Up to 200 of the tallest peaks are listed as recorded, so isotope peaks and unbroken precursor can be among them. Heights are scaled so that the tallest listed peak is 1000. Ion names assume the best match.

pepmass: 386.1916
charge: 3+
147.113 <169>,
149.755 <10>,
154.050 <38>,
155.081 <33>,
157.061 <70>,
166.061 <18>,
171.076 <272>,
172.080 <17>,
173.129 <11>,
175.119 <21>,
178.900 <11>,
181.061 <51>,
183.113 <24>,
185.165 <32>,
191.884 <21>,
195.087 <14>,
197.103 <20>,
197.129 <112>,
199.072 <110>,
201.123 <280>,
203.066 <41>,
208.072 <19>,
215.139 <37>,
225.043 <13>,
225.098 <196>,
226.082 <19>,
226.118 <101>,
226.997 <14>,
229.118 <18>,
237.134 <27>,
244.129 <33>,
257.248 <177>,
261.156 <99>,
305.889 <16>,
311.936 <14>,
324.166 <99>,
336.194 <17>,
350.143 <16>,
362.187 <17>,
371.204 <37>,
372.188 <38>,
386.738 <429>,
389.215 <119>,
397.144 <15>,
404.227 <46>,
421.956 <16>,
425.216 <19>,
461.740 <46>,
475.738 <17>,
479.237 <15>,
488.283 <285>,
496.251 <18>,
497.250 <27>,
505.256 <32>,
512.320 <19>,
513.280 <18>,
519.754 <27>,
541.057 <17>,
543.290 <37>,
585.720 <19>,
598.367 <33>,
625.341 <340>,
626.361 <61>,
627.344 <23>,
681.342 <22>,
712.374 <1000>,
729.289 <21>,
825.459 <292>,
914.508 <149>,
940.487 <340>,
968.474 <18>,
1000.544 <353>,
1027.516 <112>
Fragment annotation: 147.113 -> y1, 261.156 -> y2, 389.215 -> y3, 488.283 -> y4, 625.341 -> y5, 712.374 -> y6, 825.459 -> y7, 940.487 -> y8, 1027.516 -> y9, 244.129 -> y2-NH3, 371.204 -> y3-H2O, 372.188 -> y3-NH3, 404.227 -> y7-H2O^2, 461.740 -> y8-H2O^2, 505.256 -> y9-H2O^2, 199.072 -> b2-H2O, 173.129 -> int LS-CO, 183.113 -> int LS-H2O, 197.103 -> int SH-CO, 201.123 -> int LS, 203.066 -> int SD, 225.098 -> int SH, 229.118 -> int DL, 237.134 -> int HV, 324.166 -> int SHV, 479.237 -> int HVQN
Interpretation: ESDLSHVQNK [very strong]
Modified residues: none
Theoretical neutral mass: 1155.5520 Da
Error: +0.8 ppm
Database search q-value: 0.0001
Observed mass: 1155.553 Da
Order not shown by the fragments: none

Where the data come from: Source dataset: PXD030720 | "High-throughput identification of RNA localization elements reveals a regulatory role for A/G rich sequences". Species: Mus musculus. Conditions of this sample: material: RNA pull-down eluate from differentiated neuronal cell lysate; extract: desthiobiotinylated RNA affinity purification. Digestion was done with trypsin. Spectrometer: Q Exactive HF. Fragment m/z values are singly charged equivalents where a charge could be assigned, and as recorded otherwise.